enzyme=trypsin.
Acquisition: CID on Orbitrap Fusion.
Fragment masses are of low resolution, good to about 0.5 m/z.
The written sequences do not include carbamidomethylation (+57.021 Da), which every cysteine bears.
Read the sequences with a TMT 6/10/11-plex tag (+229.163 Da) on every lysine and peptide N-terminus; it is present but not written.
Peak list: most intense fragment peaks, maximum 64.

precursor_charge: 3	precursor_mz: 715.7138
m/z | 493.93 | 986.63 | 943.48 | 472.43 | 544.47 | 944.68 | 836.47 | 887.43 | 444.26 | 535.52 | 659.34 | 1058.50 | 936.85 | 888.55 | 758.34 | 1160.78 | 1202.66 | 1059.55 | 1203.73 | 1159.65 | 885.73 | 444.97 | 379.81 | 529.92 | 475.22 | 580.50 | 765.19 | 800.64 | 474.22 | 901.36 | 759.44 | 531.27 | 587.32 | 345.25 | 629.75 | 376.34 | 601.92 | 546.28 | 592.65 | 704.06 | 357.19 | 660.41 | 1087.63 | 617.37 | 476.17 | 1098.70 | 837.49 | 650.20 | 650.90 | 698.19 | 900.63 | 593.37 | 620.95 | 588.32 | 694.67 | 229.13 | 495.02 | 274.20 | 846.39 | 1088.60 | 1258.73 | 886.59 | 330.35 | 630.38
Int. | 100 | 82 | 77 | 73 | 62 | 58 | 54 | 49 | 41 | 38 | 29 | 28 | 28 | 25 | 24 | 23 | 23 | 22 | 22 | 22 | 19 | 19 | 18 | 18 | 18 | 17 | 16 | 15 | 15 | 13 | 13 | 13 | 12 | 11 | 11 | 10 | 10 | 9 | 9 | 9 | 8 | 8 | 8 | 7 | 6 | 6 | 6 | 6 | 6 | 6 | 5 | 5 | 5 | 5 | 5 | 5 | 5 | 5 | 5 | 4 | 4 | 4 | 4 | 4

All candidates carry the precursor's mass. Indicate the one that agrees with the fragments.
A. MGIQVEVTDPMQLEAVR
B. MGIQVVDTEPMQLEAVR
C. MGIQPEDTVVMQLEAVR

A
The matched b and y ions number 21 for A, 12 for B and 9 for C.

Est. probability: 99%
Ion assignments:
y2 +VR 274.20
y3 +A 345.25
y4 +E 474.22
y5 +L 587.32
y7 +MQ 846.39
y8 +P 943.48
y8^2+ 472.43
y9 +D 1058.50
y9^2+ 529.92
y10 +T 1159.65
y10^2+ 580.50
y11 +V 1258.73
y11^2+ 629.75
b3 +MGI 531.27
b4 +Q 659.34
b5 +V 758.34
b5^2+ 379.81
b6 +E 887.43
b6^2+ 444.26
b7^2+ +V 493.93
b8 +T 1087.63
b8^2+ 544.47
b9 +D 1202.66
b9^2+ 601.92
b13^2+ 836.47
b14^2+ +E 901.36
b15^2+ +A 936.85
y11-18^2+ 620.95
b8-18^2+ 535.52
y5 iso1 588.32
b4 iso1 660.41
b5 iso1 759.44
b6 iso1 888.55
y8 iso1 944.68
y9 iso1 1059.55
b8 iso1 1088.60